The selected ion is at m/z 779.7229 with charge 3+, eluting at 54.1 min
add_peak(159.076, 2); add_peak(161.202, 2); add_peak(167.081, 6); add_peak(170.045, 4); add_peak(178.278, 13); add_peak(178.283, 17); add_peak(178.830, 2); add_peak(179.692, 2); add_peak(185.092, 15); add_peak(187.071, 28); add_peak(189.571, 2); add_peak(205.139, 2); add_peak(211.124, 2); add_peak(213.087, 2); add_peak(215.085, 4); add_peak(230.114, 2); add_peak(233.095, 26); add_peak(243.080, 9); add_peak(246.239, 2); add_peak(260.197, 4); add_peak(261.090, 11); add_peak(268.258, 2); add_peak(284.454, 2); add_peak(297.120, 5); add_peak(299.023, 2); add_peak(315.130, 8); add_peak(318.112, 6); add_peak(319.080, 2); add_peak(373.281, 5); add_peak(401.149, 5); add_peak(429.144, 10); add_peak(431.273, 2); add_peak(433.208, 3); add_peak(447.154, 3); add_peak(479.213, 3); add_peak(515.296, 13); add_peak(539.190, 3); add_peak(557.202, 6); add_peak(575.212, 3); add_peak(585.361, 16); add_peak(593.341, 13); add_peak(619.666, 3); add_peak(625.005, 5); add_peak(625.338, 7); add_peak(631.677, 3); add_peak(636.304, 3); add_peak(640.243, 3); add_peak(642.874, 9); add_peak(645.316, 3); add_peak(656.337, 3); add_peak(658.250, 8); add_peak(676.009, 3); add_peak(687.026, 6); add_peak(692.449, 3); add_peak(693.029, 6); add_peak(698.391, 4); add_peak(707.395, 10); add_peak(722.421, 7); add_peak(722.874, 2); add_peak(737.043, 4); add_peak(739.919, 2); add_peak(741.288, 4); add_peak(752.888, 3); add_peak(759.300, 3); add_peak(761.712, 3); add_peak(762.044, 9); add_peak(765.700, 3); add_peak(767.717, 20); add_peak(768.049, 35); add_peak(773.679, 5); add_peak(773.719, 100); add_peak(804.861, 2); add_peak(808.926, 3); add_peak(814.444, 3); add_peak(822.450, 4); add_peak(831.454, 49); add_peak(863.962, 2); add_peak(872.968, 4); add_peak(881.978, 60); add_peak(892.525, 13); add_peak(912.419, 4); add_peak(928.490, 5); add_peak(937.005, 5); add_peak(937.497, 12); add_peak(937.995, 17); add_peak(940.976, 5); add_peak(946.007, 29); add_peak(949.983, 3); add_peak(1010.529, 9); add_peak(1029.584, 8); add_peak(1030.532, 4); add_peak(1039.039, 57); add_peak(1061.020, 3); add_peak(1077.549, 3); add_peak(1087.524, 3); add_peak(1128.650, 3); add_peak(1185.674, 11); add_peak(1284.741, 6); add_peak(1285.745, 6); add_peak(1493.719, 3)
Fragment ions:
  773.72 precursor-H2O+++
  881.98 y16++
  1039.04 y19++
  831.45 y15++
  946.01 y17++
  187.07 int(GE)
  233.10 a2
  938.00 y17-NH3++ isotope
  585.36 y5
  185.09 int(PD-CO)
  892.53 y8
  593.34 y11++
  515.30 y9++
  937.50 y17-NH3++
  1185.67 y11
  261.09 b2
  707.40 y13++
  429.14 b4-H2O
  642.87 y12++
  1010.53 y18++
  243.08 b2-H2O
  1029.58 y9
  658.25 b6-H2O
  315.13 int(GEQ)
  722.42 y6
  693.03 y19+++
  1285.75 y12 isotope
  318.11 b3
  1284.74 y12
  557.20 b5-H2O
  373.28 y3
  937.01 y17-H2O++
  297.12 int(GEQ-H2O)
  1030.53 y19-NH3++
  872.97 y16-H2O++
  698.39 y13-H2O++
  260.20 y2
  822.45 y15-H2O++
  575.21 b5
  479.21 int(TTFE)
  447.15 b4
  1128.65 y10
  433.21 int(FEVG)
  1087.52 b20-NH3++
  759.30 b7-H2O
  159.08 int(GE-CO)
  213.09 int(PD)
  230.11 int(QT)
Possible peptides:
  EMGEQTTFEVGVHGLHPDLIK (99%)
Calculated mass: 2336.1471 Da
Matched intensity: 72%
Backbone bonds with an ion: 15 of 20
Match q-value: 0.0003
Observed mass: 2336.147 Da
Order not shown by the fragments: E1-M2, T7-F8, G14-L15, P17-D18, I20-K21

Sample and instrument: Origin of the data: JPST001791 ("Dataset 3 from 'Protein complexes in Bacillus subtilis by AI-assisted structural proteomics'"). The analysed material came from Bacillus subtilis subsp. subtilis str. 168. Conditions of this sample: strain: 168; material: cells, soluble proteome; treatment: in-cell crosslinking with DSSO; extract: crosslinked peptides enriched by cation exchange and size exclusion chromatography. Digestion enzyme: trypsin. Data acquired on Orbitrap Fusion Lumos.